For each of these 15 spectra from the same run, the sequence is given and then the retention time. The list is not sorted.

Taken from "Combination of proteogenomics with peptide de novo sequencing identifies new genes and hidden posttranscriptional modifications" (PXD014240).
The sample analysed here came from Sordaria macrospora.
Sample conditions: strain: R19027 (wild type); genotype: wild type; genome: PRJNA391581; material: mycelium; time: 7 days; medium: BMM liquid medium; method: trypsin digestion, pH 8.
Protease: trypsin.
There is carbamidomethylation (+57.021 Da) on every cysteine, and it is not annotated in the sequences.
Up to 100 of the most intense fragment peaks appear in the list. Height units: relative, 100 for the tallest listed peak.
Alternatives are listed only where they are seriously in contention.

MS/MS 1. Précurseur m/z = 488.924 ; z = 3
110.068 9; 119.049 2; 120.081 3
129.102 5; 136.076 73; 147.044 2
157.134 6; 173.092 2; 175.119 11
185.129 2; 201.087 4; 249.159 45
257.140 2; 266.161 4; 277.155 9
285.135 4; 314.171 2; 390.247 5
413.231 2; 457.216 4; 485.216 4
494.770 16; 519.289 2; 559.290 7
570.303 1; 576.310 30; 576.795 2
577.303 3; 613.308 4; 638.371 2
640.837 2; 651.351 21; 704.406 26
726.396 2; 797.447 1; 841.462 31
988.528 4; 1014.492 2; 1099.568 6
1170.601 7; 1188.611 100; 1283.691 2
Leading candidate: YLAEFHKGESKR
Reliability: almost certain
Annotation: y1 175.119, y3 390.247, y4 519.289, y5 576.310, y6 704.406, y7 841.462, y8 988.528, y8(2+) 494.770, y9(2+) 559.290, y10 1188.611, y11(2+) 651.351, b2 277.155, y9-H2O 1099.568, y10-H2O 1170.601, y11-H2O 1283.691, a2 249.159, int. LA-CO 157.134, int. AE-CO 173.092, int. LA 185.129, int. AE 201.087, int. FH-CO 257.140, int. HK 266.161, int. FH 285.135, int. LAE 314.171, int. FHK 413.231, int. AEFH 485.216, imm F 120.081, imm Y 136.076
Recorded at 4.4 min

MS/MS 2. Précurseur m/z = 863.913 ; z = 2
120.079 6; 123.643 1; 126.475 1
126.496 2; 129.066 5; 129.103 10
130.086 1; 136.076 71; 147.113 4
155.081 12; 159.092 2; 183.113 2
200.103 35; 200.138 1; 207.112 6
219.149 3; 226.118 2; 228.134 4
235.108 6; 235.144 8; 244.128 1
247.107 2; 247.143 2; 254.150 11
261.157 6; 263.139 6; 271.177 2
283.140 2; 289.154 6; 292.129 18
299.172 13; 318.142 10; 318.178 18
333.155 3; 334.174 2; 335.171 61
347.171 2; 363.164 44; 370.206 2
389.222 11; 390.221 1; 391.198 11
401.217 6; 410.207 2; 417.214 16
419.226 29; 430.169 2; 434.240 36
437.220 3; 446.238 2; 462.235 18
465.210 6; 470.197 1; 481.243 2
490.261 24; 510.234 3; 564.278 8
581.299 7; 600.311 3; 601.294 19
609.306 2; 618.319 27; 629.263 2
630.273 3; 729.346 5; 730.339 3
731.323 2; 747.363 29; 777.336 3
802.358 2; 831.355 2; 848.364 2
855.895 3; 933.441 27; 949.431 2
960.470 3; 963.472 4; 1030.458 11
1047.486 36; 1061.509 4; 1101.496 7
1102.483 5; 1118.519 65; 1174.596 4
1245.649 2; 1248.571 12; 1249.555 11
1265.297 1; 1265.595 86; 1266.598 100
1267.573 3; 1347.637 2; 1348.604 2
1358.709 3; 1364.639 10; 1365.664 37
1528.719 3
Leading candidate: AGAYVFANWEQATGNK
Reliability: almost certain
Annotation: y1 147.113, y2 261.157, y3 318.178, y4 419.226, y5 490.261, y6 618.319, y7 747.363, y8 933.441, y9 1047.486, y10 1118.519, y11 1265.595, b2 129.066, b3 200.103, b4 363.164, b5 462.235, b6 609.306, y1-H2O 129.103, y1-NH3 130.086, y2-NH3 244.128, y4-H2O 401.217, y6-H2O 600.311, y6-NH3 601.294, y7-H2O 729.346, y7-NH3 730.339, y9-NH3 1030.458, y10-NH3 1101.496, y11-NH3 1248.571, y12-NH3 1347.637, a4 335.171, a5 434.240, int. AY-CO 207.112, int. VF-CO 219.149, int. AY 235.108, int. YV-CO 235.144, int. VF 247.143, int. YV 263.139, int. GAY 292.129, int. FAN 333.155, int. AYV 334.174, int. GAYV 391.198, int. YVF 410.207, int. NWE 430.169, int. AYVF 481.243, imm F 120.079, imm Y 136.076, imm W 159.092, y11 iso1 1266.598
Recorded at 57.6 min

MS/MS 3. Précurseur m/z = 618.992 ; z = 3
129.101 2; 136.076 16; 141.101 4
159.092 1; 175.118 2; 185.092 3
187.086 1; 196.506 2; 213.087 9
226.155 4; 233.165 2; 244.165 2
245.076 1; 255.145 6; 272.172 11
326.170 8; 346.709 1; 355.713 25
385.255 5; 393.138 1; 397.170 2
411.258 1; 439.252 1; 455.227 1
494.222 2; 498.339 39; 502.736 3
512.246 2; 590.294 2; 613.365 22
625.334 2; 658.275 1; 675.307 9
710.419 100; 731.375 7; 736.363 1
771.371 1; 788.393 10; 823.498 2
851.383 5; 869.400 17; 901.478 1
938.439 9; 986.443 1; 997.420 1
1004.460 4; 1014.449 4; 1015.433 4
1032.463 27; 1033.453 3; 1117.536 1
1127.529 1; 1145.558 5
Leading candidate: EDLGPKNDYIPDLIPR
Reliability: almost certain
Annotation: y1 175.118, y2 272.172, y3 385.255, y4 498.339, y5 613.365, y6 710.419, y6(2+) 355.713, y7 823.498, b2 245.076, b8 869.400, b9 1032.463, y2-NH3 255.145, y6-H2O(2+) 346.709, b4-H2O 397.170, b5-H2O 494.222, b7-H2O 736.363, b8-H2O 851.383, b9-H2O 1014.449, b9-NH3 1015.433, b10-H2O 1127.529, int. PD-CO 185.092, int. PD 213.087, int. PK 226.155, int. IPD 326.170, int. NDY 393.138, int. IPDL 439.252, int. PKND 455.227, int. PKNDYI 731.375, imm Y 136.076
Recorded at 65.3 min

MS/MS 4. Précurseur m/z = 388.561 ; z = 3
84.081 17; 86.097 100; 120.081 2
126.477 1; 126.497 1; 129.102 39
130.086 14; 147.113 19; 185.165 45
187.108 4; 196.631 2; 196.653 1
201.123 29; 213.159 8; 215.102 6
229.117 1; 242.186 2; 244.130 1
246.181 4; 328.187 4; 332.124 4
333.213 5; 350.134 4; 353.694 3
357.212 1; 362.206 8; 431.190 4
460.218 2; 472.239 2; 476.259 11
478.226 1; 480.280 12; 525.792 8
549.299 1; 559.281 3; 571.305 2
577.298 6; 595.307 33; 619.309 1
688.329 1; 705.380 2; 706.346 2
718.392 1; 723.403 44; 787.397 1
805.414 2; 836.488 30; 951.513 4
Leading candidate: LVDIKDFSVK
Reliability: almost certain
Annotation: y1 147.113, y2 246.181, y3 333.213, y4 480.280, y5 595.307, y6 723.403, y6(2+) 362.206, y7 836.488, y8 951.513, y8(2+) 476.259, y9(2+) 525.792, b2 213.159, b3 328.187, y1-H2O 129.102, y1-NH3 130.086, y5-H2O 577.298, y6-NH3(2+) 353.694, a2 185.165, int. SV 187.108, int. DI-CO 201.123, int. VD 215.102, int. DI 229.117, int. IK 242.186, int. KD 244.130, int. DFS-H2O 332.124, int. DFS 350.134, int. DIK 357.212, int. DIKD 472.239, int. KDFS 478.226, imm K-NH3 84.081, imm L/I 86.097, imm F 120.081
Recorded at 45.2 min

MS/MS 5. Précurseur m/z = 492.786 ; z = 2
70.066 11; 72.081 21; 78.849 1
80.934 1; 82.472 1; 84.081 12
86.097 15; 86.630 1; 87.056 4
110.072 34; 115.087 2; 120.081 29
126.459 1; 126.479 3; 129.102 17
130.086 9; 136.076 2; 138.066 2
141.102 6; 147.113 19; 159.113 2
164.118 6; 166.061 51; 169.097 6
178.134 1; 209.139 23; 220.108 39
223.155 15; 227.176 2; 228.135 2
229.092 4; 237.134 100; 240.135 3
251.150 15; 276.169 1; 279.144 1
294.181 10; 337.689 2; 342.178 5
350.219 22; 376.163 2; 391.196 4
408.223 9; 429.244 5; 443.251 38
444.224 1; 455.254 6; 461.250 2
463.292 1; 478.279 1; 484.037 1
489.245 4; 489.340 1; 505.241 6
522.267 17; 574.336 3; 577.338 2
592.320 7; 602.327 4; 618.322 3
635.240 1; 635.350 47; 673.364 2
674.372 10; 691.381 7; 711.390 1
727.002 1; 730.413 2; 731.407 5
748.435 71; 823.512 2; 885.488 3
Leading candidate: VHILNNFK
Reliability: almost certain
Annotation: y1 147.113, y2 294.181, y3 408.223, y4 522.267, y5 635.350, y6 748.435, y7 885.488, y7(2+) 443.251, b2 237.134, b3 350.219, b5 577.338, b6 691.381, y1-H2O 129.102, y1-NH3 130.086, y2-H2O 276.169, y3-NH3 391.196, y4-NH3 505.241, y5-NH3 618.322, y6-NH3 731.407, a2 209.139, int. HI-CO 223.155, int. IL 227.176, int. LN 228.135, int. NN 229.092, int. HI 251.150, int. LNN 342.178, int. NNF 376.163, int. HILN 478.279, int. LNNF 489.245, imm V 72.081, imm K-NH3 84.081, imm L/I 86.097, imm N 87.056, imm H 110.072, imm F 120.081
Recorded at 22.1 min

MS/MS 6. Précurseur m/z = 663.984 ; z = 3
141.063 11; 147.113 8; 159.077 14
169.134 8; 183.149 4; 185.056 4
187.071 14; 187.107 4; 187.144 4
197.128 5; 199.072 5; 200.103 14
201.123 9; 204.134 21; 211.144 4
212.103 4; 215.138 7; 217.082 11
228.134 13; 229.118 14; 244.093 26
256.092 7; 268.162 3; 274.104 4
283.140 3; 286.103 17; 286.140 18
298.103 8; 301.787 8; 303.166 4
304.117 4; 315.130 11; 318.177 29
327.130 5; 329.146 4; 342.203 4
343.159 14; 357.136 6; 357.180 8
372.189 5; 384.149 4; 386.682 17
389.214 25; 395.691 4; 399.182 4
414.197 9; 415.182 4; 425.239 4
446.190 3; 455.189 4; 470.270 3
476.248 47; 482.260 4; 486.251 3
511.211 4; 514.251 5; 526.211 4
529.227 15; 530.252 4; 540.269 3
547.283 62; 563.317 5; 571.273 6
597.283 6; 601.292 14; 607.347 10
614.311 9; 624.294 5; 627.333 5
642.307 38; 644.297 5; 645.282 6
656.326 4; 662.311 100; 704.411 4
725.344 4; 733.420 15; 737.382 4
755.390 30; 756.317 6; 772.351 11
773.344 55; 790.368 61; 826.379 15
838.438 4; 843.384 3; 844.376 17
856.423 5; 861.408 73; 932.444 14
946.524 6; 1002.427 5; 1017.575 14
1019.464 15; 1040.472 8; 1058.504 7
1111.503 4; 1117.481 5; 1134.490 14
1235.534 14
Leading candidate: ADVQDLLTDSAAQDASANGK
Reliability: almost certain
Annotation: y1 147.113, y2 204.134, y3 318.177, y4 389.214, y5 476.248, y6 547.283, y7 662.311, y8 790.368, y8(2+) 395.691, y9 861.408, y10 932.444, y11 1019.464, y12 1134.490, y13 1235.534, b2 187.071, b3 286.140, b4 414.197, b5 529.227, b6 642.307, b7 755.390, b10 1058.504, y2-NH3 187.107, y4-NH3 372.189, y6-NH3 530.252, y7-H2O 644.297, y7-NH3 645.282, y8-H2O 772.351, y8-NH3 773.344, y8-H2O(2+) 386.682, y9-H2O 843.384, y9-NH3 844.376, y12-NH3 1117.481, b5-H2O 511.211, b6-H2O 624.294, b7-H2O 737.382, b8-H2O 838.438, a2 159.077, a6 614.311, int. LT-CO 187.144, int. LT-H2O 197.128, int. TD-H2O 199.072, int. AQ 200.103, int. DL-CO 201.123, int. LT 215.138, int. TD 217.082, int. VQ 228.134, int. DL 229.118, int. QD 244.093, int. DSA-H2O 256.092, int. DSA 274.104, int. AQD 315.130, int. DLL 342.203, int. DVQ 343.159, int. QDL 357.180
Recorded at 54.7 min

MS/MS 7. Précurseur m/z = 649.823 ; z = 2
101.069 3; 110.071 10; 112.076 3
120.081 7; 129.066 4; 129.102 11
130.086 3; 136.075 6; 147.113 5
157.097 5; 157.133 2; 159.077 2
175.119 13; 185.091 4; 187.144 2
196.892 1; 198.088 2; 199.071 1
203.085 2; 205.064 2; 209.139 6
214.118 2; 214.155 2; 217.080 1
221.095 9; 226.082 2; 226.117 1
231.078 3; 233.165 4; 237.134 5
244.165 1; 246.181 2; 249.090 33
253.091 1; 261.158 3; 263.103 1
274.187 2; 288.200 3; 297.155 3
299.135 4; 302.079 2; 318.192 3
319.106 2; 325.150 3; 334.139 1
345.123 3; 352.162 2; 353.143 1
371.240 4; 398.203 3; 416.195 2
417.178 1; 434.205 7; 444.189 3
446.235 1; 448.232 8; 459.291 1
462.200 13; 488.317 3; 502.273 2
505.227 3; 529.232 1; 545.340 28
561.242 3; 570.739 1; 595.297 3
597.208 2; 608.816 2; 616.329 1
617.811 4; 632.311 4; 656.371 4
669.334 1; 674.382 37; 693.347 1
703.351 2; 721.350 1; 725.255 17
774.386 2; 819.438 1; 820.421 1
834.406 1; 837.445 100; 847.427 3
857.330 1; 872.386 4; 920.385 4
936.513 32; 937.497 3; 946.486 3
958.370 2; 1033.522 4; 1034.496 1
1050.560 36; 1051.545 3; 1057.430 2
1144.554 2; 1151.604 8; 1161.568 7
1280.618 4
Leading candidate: M[Oxidation]TNVYEGSLIR
Reliability: almost certain
Annotation: y1 175.119, y2 288.200, y4 488.317, y5 545.340, y6 674.382, y7 837.445, y8 936.513, y9 1050.560, y10 1151.604, b2 249.090, b4 462.200, y6-H2O 656.371, y7-H2O 819.438, y7-NH3 820.421, y9-NH3 1033.522, b2-CH4SO 185.091, b2-H2O 231.078, b3-CH4SO 299.135, b3-H2O 345.123, b4-CH4SO 398.203, b4-H2O 444.189, a2 221.095, a4 434.205, int. NV 214.118, imm Y 136.075
Recorded at 37.2 min

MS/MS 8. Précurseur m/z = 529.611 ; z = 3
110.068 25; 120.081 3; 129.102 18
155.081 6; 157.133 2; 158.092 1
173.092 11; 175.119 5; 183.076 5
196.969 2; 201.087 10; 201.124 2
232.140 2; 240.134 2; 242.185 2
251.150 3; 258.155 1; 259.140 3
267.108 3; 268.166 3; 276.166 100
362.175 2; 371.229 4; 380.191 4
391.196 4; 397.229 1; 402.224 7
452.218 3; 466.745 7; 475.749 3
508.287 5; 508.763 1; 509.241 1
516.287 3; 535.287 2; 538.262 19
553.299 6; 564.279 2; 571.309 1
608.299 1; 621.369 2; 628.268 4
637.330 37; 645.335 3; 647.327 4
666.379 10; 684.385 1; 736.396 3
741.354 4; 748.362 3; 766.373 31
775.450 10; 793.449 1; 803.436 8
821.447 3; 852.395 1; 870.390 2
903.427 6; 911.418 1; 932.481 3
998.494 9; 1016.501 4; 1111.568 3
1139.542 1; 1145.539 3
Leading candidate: EAIKELHEVFDTR
Reliability: almost certain
Annotation: y1 175.119, y2 276.166, y3 391.196, y4 538.262, y5 637.330, y6 766.373, y7 903.427, y7(2+) 452.218, y8 1016.501, y8(2+) 508.763, b2 201.087, b5 571.309, b6 684.385, b7 821.447, b8(2+) 475.749, y1-NH3 158.092, y2-H2O 258.155, y2-NH3 259.140, y6-H2O 748.362, y8-H2O 998.494, y9-H2O(2+) 564.279, b2-H2O 183.076, b5-H2O 553.299, b6-H2O 666.379, b7-H2O 803.436, b7-H2O(2+) 402.224, b8-H2O 932.481, b8-H2O(2+) 466.745, b9-H2O(2+) 516.287, b11-H2O(2+) 647.327, a2 173.092, int. IK 242.185, int. LH 251.150, int. HE 267.108, int. IKE 371.229, int. ELH 380.191, int. KELH 508.287, imm F 120.081
Recorded at 37.1 min

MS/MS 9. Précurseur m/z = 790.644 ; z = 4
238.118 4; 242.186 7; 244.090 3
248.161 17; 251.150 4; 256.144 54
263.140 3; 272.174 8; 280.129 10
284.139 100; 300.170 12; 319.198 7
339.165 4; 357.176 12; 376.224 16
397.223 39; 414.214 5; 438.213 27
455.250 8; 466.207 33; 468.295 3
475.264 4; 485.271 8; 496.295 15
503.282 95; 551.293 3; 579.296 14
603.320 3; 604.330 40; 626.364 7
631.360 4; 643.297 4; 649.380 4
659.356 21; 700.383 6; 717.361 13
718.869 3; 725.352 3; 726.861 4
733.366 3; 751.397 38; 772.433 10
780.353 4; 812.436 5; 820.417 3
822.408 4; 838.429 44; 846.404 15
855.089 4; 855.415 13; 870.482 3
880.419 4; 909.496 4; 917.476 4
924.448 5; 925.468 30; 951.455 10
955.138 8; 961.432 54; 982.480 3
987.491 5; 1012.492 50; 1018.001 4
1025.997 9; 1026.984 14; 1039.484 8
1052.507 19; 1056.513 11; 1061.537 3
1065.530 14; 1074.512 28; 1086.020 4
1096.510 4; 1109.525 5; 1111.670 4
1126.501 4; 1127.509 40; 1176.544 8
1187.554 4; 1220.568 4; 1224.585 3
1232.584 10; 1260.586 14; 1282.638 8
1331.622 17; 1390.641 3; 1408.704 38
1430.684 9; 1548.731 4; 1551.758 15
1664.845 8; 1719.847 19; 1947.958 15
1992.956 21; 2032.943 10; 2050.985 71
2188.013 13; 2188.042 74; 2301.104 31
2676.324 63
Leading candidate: EAPWLVYIHGGAWRDPAIDSSSFTPSATK
Reliability: almost certain
Annotation: y2 248.161, y3 319.198, y5 503.282, y6 604.330, y7 751.397, y8 838.429, y9 925.468, y10 1012.492, y11 1127.509, y14 1408.704, y20 2050.985, y20(2+) 1025.997, y21 2188.042, y22 2301.104, y23(2+) 1232.584, y24(3+) 855.089, y25 2676.324, y5-H2O 485.271, y8-H2O 820.417, y11-H2O 1109.525, y17-H2O(2+) 924.448, y20-H2O 2032.943, y21-NH3(2+) 1086.020, b3-H2O 280.129, b4-H2O 466.207, b5-H2O 579.296, b19-H2O(2+) 1065.530, int. IH 251.150, int. PW-CO 256.144, int. VY 263.140, int. WL-CO 272.174, int. PW 284.139, int. WL 300.170, int. TPSA 357.176, int. LVY 376.224, int. PWL 397.223, int. YIH 414.214, int. PWLV 496.295, int. PWLVY 659.356, int. PWLVYI 772.433
Recorded at 78.0 min

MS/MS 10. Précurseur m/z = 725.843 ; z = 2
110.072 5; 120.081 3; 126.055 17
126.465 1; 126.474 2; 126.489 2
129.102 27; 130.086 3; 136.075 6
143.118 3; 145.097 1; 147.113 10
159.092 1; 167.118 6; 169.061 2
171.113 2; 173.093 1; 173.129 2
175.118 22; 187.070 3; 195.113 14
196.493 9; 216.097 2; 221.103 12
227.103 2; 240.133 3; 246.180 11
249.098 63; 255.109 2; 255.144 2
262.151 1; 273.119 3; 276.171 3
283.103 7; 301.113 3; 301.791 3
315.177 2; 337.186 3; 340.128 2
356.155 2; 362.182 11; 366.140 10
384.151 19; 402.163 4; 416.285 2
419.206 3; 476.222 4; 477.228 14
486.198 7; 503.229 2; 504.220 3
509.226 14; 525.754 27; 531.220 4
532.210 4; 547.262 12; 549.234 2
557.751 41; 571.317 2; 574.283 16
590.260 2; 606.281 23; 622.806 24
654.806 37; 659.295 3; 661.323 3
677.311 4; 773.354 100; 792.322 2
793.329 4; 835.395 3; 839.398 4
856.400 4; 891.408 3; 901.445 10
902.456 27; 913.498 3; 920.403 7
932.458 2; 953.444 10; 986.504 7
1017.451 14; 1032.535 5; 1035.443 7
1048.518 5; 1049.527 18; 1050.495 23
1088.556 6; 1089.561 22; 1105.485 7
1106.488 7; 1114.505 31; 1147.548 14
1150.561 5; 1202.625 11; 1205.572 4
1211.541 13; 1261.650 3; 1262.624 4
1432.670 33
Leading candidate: AAPPPPPM[Oxidation]QEM[Oxidation]PR
Reliability: almost certain
Annotation: y1 175.118, y3 419.206, y7 920.403, y8 1017.451, y8(2+) 509.226, y9 1114.505, y9(2+) 557.751, y10 1211.541, y10(2+) 606.281, y11(2+) 654.806, b3 240.133, b4 337.186, y2-NH3 255.144, y4-NH3 531.220, y7-CH4SO 856.400, y8-CH4SO 953.444, y8-CH4SO(2+) 477.228, y9-CH4SO 1050.495, y9-CH4SO(2+) 525.754, y9-NH3(2+) 549.234, y10-CH4SO 1147.548, y10-CH4SO(2+) 574.283, y11-CH4SO(2+) 622.806
Recorded at 28.2 min

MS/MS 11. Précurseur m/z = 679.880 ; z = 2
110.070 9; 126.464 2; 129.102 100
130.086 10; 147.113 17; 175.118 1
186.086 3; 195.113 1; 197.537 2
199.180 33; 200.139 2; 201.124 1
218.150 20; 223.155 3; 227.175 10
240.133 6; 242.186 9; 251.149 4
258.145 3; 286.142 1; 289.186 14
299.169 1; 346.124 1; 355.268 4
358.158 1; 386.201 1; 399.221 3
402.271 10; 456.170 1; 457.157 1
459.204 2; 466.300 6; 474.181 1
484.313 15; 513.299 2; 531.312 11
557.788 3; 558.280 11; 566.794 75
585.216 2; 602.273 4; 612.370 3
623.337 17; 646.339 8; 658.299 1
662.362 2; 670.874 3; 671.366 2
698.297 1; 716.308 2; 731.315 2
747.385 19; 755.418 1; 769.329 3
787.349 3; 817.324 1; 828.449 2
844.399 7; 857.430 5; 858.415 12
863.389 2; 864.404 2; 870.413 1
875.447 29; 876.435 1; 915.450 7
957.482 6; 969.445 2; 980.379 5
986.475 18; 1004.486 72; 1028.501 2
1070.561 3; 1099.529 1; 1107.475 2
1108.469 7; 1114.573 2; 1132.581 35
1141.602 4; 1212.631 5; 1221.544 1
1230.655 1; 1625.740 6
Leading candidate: LLKEQTDELAAK
Reliability: almost certain
Annotation: y1 147.113, y2 218.150, y3 289.186, y4 402.271, y5 531.312, y6 646.339, y7 747.385, y8 875.447, y9 1004.486, y10 1132.581, y10(2+) 566.794, y11(2+) 623.337, b2 227.175, b3 355.268, b4 484.313, b5 612.370, b7 828.449, b8 957.482, b9 1070.561, b10 1141.602, b11 1212.631, y1-H2O 129.102, y1-NH3 130.086, y2-H2O 200.139, y2-NH3 201.124, y5-H2O 513.299, y8-H2O 857.430, y8-NH3 858.415, y9-H2O 986.475, y10-H2O 1114.573, y10-H2O(2+) 557.788, y10-NH3(2+) 558.280, b4-H2O 466.300, a2 199.180, prec-H2O(2+) 670.874, prec-NH3(2+) 671.366, int. KE-H2O 240.133, int. LK 242.186, int. KE 258.145, int. TDE 346.124, int. DEL 358.158, int. KEQ 386.201, int. TDEL 459.204, int. EQTD 474.181
Recorded at 18.8 min

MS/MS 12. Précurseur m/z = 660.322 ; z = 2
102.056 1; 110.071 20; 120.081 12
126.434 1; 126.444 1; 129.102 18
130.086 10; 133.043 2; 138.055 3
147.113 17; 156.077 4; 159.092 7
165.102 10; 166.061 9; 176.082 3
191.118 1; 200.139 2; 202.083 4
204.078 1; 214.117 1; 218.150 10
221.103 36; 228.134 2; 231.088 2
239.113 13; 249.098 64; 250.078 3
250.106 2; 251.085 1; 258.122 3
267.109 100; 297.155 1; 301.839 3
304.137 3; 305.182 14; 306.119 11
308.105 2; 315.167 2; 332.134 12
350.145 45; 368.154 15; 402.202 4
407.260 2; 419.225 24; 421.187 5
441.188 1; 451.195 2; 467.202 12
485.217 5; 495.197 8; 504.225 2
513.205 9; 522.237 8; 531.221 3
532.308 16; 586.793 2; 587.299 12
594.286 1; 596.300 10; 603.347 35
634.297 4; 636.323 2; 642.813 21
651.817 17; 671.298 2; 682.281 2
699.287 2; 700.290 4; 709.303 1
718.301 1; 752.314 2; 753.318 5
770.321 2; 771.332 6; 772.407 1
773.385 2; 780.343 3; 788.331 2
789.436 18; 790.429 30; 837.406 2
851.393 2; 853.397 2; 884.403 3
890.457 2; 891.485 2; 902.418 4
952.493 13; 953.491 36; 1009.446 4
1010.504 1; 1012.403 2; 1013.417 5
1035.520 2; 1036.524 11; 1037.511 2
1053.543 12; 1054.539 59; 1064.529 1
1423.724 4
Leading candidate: EHTYWALNSAK
Reliability: almost certain
Annotation: y1 147.113, y2 218.150, y3 305.182, y4 419.225, y5 532.308, y6 603.347, y8 952.493, y9 1053.543, b2 267.109, b3 368.154, b4 531.221, b6 788.331, y1-H2O 129.102, y1-NH3 130.086, y2-H2O 200.139, y4-NH3 402.202, y7-NH3 772.407, y9-H2O 1035.520, y10-H2O(2+) 586.793, b2-H2O 249.098, b3-H2O 350.145, b4-H2O 513.205, b5-H2O 699.287, b6-H2O 770.321, a1 102.056, a2 239.113, prec-NH3(2+) 651.817, int. NS 202.083, int. LN 228.134, int. WA 258.122, int. LNS-H2O 297.155, int. LNS 315.167, int. YWA 421.187, int. TYW 451.195, int. TYWA 522.237, imm H 110.071, imm W 159.092
Recorded at 26.9 min

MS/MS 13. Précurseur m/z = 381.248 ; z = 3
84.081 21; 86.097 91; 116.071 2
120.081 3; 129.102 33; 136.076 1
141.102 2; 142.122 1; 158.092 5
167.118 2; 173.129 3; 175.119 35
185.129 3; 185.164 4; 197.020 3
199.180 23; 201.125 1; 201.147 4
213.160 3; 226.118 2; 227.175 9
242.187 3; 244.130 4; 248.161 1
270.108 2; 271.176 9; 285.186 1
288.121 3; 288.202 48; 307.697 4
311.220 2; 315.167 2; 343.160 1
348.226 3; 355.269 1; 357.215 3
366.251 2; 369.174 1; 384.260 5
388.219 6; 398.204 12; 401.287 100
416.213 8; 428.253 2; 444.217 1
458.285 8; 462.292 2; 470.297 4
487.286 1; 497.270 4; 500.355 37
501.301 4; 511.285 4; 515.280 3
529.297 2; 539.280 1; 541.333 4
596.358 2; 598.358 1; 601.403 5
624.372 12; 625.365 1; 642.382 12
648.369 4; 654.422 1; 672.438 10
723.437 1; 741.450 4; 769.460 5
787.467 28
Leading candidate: LLKDATVLLR
Reliability: almost certain
Annotation: y1 175.119, y2 288.202, y3 401.287, y3(2+) 201.147, y4 500.355, y5 601.403, y6 672.438, y7 787.467, y8(2+) 458.285, b2 227.175, b3 355.269, b4 470.297, b5 541.333, b6 642.382, b7 741.450, y1-NH3 158.092, y3-NH3 384.260, y7-H2O 769.460, b6-H2O 624.372, b7-H2O 723.437, a2 199.180, int. TV-CO 173.129, int. VL-CO 185.164, int. TV 201.125, int. VL 213.160, int. LK 242.187, int. KD 244.130, int. DAT-H2O 270.108, int. DAT 288.121, int. KDA 315.167, int. LKD 357.215, int. KDAT 416.213, int. LKDA 428.253, imm K-NH3 84.081, imm L/I 86.097
Recorded at 42.9 min

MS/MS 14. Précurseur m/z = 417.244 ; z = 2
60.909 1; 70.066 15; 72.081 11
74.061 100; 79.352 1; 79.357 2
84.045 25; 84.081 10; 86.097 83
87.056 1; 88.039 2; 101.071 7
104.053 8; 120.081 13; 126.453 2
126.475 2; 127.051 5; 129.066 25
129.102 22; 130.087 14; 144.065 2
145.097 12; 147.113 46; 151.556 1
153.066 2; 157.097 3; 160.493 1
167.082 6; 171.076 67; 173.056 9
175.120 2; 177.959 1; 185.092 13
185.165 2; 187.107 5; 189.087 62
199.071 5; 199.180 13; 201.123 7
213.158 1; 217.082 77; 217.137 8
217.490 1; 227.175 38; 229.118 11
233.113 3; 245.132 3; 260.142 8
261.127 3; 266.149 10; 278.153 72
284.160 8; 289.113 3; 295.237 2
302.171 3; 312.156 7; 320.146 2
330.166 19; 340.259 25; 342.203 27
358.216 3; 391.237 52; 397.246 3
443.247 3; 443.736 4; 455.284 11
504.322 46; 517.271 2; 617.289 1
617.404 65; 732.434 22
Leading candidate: TDLLLMK
Reliability: almost certain
Annotation: y1 147.113, y2 278.153, y3 391.237, y4 504.322, y5 617.404, y6 732.434, b2 217.082, b3 330.166, b4 443.247, y1-H2O 129.102, y1-NH3 130.087, y2-H2O 260.142, y2-NH3 261.127, b2-H2O 199.071, b3-H2O 312.156, a1 74.061, a2 189.087, a3 302.171, int. LL-CO 199.180, int. DL-CO 201.123, int. LM-CO 217.137, int. LL 227.175, int. DL 229.118, int. LM 245.132, int. LLL 340.259, int. DLL 342.203, int. LLM 358.216, int. DLLL 455.284, imm K-NH3 84.081, imm L/I 86.097, imm D 88.039, imm M 104.053
Recorded at 45.9 min

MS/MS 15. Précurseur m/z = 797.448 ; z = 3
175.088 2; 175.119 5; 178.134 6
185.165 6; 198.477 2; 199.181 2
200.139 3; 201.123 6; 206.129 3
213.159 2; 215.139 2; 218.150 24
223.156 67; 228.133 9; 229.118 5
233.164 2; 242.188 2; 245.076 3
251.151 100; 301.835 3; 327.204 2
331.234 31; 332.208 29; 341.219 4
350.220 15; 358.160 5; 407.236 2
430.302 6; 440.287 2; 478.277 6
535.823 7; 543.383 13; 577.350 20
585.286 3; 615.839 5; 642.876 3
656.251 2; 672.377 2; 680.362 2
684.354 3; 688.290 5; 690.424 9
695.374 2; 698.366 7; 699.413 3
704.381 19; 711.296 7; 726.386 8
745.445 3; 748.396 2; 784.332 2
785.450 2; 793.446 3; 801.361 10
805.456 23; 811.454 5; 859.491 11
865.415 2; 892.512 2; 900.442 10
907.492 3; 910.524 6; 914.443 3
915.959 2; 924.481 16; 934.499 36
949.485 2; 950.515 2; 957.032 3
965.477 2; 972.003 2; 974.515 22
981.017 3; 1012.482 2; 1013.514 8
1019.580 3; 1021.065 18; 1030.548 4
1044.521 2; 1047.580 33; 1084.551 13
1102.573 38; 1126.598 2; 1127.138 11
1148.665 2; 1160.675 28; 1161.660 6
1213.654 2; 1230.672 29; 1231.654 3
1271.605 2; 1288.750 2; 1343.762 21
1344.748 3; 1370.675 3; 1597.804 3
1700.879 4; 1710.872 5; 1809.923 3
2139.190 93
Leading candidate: HLVGAVLDELLKQDNSDLVLAK
Reliability: almost certain
Annotation: y2 218.150, y3 331.234, y4 430.302, y5 543.383, y7 745.445, y8 859.491, y9 974.515, y10 1102.573, y11 1230.672, y11(2+) 615.839, y12 1343.762, y12(2+) 672.377, y14(2+) 793.446, y15 1700.879, y16(2+) 907.492, y17(2+) 957.032, y19(2+) 1021.065, y21(2+) 1127.138, b2 251.151, b3 350.220, b4 407.236, b5 478.277, b6 577.350, b7 690.424, b8 805.456, b9 934.499, b10 1047.580, b11 1160.675, b12 1288.750, b17(2+) 924.481, b18(2+) 981.017, b19(2+) 1030.548, y2-H2O 200.139, y2-NH3 201.123, y10-H2O 1084.551, y11-NH3 1213.654, b3-H2O 332.208, b17-NH3(2+) 915.959, b18-H2O(2+) 972.003, a2 223.156, int. LV-CO 185.165, int. LV 213.159, int. VGA 228.133, int. LD 229.118, int. LK 242.188, int. DE 245.076, int. VGAV 327.204, int. LVGA 341.219, int. LDE 358.160
Recorded at 83.5 min